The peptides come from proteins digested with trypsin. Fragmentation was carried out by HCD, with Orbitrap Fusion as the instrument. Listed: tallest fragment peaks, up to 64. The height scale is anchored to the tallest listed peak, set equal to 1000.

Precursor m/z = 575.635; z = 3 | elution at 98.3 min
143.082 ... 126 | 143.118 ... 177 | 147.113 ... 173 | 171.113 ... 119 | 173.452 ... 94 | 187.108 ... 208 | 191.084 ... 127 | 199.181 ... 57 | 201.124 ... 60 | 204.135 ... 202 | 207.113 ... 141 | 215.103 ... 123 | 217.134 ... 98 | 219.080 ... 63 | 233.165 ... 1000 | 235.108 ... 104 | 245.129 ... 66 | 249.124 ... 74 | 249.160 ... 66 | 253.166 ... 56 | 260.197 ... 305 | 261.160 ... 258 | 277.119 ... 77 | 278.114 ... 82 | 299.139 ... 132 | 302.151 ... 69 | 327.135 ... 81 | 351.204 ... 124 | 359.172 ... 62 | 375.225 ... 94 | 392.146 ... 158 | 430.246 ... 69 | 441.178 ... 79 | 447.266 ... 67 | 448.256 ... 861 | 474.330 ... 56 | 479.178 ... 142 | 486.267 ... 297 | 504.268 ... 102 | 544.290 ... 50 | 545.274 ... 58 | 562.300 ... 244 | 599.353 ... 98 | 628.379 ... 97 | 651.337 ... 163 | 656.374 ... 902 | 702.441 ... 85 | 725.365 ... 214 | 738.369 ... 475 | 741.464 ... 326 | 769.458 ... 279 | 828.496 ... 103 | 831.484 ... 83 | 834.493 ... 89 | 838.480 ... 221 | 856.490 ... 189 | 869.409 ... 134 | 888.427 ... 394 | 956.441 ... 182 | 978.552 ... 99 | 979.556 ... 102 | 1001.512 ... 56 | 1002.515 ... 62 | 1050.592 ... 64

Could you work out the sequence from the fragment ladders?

Precursor m/z = 575.635, charge = 3+, neutral mass = 1723.883 Da.

In the y series, reading runs from the C-terminus and begins at water plus a proton (19.018):
y1 147.113: +128.095 = K
y2 260.197: +113.084 = L/I
y3 375.225: +115.028 = D
y4 504.268: +129.043 = E
y5 651.337: +147.069 = F
y6 738.369: +87.032 = S
y7 869.409: +131.040 = M
y8 956.441: +87.032 = S
Final y -> MH+: 768.45 = an unassigned stretch

b series read N-terminus first; origin at a proton (1.007):
b 486.267: +485.260 = an unassigned stretch
b 599.353: +113.086 = L/I
b 656.374: +57.021 = G
b 769.458: +113.084 = L/I
b 856.490: +87.032 = S

The steps fix <gap 485.260>LGLSMSFEDLK, where a mass stands for residues that they leave open. I and L are not distinguished.

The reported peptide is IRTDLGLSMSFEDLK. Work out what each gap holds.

485.260 = IRTD (calculated 485.260)
The peptide's calculated mass is 1723.881 Da.

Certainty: 0.99
Marked peaks: 147.11 y1, 260.20 y2, 375.23 y3, 504.27 y4, 651.34 y5, 738.37 y6, 869.41 y7, 956.44 y8, 486.27 b4, 599.35 b5, 656.37 b6, 769.46 b7, 856.49 b8, 253.17 b2-NH3, 838.48 b8-H2O, 628.38 a6, 741.46 a7, 828.50 a8, 392.15 int(FED), 479.18 int(SFED)
Another precursor seems to contribute: FLYYNPFGK (2+, m/z 574.79): 204.14 y2, 261.16 b2, 351.20 y3, 448.26 y4, 562.30 y5, 725.37 y6, 888.43 y7, 1001.51 y8